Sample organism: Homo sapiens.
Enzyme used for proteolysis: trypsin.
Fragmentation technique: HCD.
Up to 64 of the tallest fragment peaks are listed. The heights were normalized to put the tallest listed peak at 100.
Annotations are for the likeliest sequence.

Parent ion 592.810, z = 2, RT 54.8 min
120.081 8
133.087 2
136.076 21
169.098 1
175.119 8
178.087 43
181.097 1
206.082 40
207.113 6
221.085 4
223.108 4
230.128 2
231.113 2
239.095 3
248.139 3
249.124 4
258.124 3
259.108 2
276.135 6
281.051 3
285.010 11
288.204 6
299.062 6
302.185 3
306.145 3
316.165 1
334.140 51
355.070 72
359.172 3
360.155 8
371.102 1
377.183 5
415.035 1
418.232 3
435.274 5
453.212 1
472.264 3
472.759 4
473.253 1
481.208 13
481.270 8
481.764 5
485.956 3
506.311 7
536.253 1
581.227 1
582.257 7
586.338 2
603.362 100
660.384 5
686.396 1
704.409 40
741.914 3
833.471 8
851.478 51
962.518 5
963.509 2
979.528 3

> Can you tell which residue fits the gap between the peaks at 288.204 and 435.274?
Measured gap 147.070 versus residue mass 147.068: a match to phenylalanine (F).

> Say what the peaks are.
175.119: y1, 288.204: y2, 435.274: y3, 506.311: y4, 603.362: y5, 302.185: y5++, 704.409: y6, 851.478: y7, 206.082: b1, 334.140: b2, 481.208: b3, 582.257: b4, 586.338: y5-NH3, 686.396: y6-H2O, 833.471: y7-H2O, 962.518: y8-NH3, 481.270: y8-H2O++, 481.764: y8-NH3++, 178.087: a1, 306.145: a2, 453.212: a3, 169.098: internal-PA, 231.113: internal-FT-H2O, 248.139: internal-QF-CO, 249.124: internal-FT, 276.135: internal-QF, 316.165: internal-PAF, 359.172: internal-QFT-H2O, 377.183: internal-QFT, 120.081: F immonium, 136.076: Y immonium

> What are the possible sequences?
(+42.01)-YQFTPAFLR - 99%

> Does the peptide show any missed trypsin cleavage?
No site was missed.

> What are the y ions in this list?
y1, y2, y3, y4, y5, y6 and y7.